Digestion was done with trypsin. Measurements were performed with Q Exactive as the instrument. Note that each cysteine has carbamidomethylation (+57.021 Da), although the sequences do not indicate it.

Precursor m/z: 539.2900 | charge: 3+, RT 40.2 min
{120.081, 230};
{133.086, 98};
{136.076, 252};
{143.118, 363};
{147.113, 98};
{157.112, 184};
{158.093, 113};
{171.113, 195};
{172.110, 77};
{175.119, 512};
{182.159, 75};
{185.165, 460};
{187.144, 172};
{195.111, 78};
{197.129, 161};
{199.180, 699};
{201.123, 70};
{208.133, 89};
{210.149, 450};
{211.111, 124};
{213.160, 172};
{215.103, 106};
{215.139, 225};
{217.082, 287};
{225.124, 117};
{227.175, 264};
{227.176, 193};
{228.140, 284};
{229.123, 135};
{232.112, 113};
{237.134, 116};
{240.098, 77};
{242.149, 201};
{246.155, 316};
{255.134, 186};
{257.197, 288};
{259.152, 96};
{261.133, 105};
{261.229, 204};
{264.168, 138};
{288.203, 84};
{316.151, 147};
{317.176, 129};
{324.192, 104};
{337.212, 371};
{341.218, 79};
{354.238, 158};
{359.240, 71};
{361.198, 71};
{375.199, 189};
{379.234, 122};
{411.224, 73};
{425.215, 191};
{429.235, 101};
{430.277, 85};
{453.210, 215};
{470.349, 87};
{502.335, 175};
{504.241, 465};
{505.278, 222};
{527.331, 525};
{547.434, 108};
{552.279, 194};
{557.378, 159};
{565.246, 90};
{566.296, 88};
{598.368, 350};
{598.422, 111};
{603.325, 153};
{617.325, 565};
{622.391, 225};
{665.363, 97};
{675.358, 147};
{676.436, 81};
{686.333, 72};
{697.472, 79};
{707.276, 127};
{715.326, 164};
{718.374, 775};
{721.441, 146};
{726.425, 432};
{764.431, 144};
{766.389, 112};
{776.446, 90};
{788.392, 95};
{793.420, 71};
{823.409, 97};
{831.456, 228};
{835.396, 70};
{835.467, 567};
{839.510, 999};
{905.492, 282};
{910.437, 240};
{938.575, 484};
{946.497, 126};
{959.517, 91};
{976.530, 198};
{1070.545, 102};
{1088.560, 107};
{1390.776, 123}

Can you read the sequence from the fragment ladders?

Precursor neutral mass is 1614.848 Da (m/z 539.2900, charge state 3+).

y ions read from the C-terminal end; the starting point is water plus a proton (19.018):
y1 175.119: +156.101 = R
y2 246.155: +71.036 = A
y3 375.199: +129.044 = E
y4 504.241: +129.042 = E
y5 617.325: +113.084 = L/I
y6 718.374: +101.049 = T
y7 831.456: +113.082 = L/I
y8 959.517: +128.061 = Q
y9 1088.560: +129.043 = E
MH+ - last y ion: 527.30 = a stretch that the mass alone does not identify

Series: b; read from: N-terminus; start: a proton (1.007):
b2 213.160: +212.153 = a mass that would fit L/I + V
b4 429.235: +216.075 = a mass that would fit D + T, or E + S

Given the precursor mass, the b ion at 429.235 and the y ion at 1088.560 break bonds that are 99.07 apart: V

From these steps alone: [212.153 Da][216.075 Da]VEQLTLEEAR. Any L could be I.

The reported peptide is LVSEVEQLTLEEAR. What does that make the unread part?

LV accounts for the 212.153 gap (calc. 212.152).
SE accounts for the 216.075 gap (calc. 216.075).
Peptide mass: 1614.846 Da (calculated).

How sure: high
Peak annotations: y1 = 175.119; y2 = 246.155; y3 = 375.199; y4 = 504.241; y5 = 617.325; y6 = 718.374; y7 = 831.456; y8 = 959.517; y9 = 1088.560; b2 = 213.160; b4 = 429.235; y1-NH3 = 158.093; y9-H2O = 1070.545; b4-H2O = 411.224; a2 = 185.165; internal VSE = 316.151